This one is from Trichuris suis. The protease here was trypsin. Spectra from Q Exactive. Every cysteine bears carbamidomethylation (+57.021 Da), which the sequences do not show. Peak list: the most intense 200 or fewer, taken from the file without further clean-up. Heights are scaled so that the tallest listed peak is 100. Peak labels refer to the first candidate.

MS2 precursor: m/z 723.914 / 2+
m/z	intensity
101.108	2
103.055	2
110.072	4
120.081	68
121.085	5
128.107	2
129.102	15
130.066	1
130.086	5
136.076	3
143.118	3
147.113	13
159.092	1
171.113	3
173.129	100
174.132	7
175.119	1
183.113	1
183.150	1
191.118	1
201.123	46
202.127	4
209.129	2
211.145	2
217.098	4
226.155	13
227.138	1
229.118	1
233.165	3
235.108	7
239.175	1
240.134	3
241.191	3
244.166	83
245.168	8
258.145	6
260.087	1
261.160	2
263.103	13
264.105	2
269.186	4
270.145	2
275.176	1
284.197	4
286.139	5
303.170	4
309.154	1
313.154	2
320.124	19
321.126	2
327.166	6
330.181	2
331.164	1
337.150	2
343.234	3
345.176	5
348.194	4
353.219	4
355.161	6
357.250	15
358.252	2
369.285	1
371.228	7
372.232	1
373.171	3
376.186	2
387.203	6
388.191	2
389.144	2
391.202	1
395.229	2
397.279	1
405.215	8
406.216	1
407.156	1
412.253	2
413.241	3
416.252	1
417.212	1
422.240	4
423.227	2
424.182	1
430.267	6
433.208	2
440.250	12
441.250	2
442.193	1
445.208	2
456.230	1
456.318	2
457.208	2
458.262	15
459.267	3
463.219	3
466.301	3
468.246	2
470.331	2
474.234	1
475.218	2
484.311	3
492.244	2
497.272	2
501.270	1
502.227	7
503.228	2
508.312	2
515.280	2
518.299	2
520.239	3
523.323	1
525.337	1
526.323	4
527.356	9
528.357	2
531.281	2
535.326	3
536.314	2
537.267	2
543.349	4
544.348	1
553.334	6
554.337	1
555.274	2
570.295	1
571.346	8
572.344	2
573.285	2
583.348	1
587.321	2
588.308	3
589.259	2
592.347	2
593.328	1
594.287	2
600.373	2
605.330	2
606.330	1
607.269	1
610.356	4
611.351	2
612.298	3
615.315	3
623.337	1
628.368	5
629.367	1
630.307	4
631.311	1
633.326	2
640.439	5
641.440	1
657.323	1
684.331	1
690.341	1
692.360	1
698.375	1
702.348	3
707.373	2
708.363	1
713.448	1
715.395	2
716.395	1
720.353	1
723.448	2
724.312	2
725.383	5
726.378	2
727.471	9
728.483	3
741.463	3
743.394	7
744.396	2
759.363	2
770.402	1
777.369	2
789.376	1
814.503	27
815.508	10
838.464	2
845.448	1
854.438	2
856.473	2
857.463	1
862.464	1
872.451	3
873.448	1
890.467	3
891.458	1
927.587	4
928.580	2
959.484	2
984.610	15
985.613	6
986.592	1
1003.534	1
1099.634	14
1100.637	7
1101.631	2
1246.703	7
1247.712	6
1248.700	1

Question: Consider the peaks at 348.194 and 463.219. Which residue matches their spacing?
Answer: The residue matching the gap of 115.025 is aspartate (D), residue mass 115.027.

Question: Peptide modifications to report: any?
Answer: No, there is none to report.

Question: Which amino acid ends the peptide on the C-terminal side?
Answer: Lysine (K).

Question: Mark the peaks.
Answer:
mz,ion
101.108,imm K
120.081,imm F
121.085,imm F isotope
129.102,y1-H2O
130.086,y1-NH3
143.118,internal GL-CO
147.113,y1
171.113,internal GL
173.129,a2
174.132,a2 isotope
183.113,b2-H2O
183.150,internal IP-CO
201.123,b2
202.127,b2 isotope
211.145,internal IP
226.155,y2-H2O
227.138,y2-NH3
233.165,internal LF-CO
235.108,internal FD-CO
240.134,internal GLS-H2O
244.166,y2
245.168,y2 isotope
258.145,internal GLS
261.160,internal LF
263.103,internal FD
264.105,internal FD isotope
284.197,internal LGL
286.139,internal DGL
320.124,internal FDG
321.126,internal FDG isotope
330.181,b3-H2O
345.176,internal GLSS
348.194,b3
357.250,y3
358.252,y3 isotope
371.228,internal SLGL
372.232,internal SLGL isotope
373.171,internal DGLS
376.186,internal LFD
397.279,internal LGLI
433.208,internal LFDG
445.208,b4-H2O
463.219,b4
470.331,y4
492.244,a5
502.227,b5-H2O
503.228,b5-H2O isotope
520.239,b5
527.356,y5
528.357,y5 isotope
605.330,a6
606.330,a6 isotope
615.315,b6-H2O
633.326,b6
640.439,y6
641.440,y6 isotope
692.360,a7
702.348,b7-H2O
715.395,precursor-NH3++
720.353,b7
727.471,y7
789.376,b8-H2O
814.503,y8
815.508,y8 isotope
927.587,y9
959.484,b10-H2O
984.610,y10
985.613,y10 isotope
1099.634,y11
1100.637,y11 isotope
1101.631,y11 2nd isotope
1246.703,y12
1247.712,y12 isotope

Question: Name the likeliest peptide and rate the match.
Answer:
1. SLFDGLSSLGLIPK	very high, 99%

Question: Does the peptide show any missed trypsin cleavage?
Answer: None were missed.

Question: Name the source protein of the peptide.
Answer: GDP-fucose protein O-fucosyltransferase 2 (M513_01397, A0A085MKI1), residues 323 to 336.

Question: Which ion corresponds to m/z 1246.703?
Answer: The annotation at m/z 1246.703 is y12, which stands for the last 12 residues (FDGLSSLGLIPK), charge 1+.

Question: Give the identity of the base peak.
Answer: m/z 173.129 corresponds to a2, i.e. the first 2 residues (SL), charge 1+, minus CO.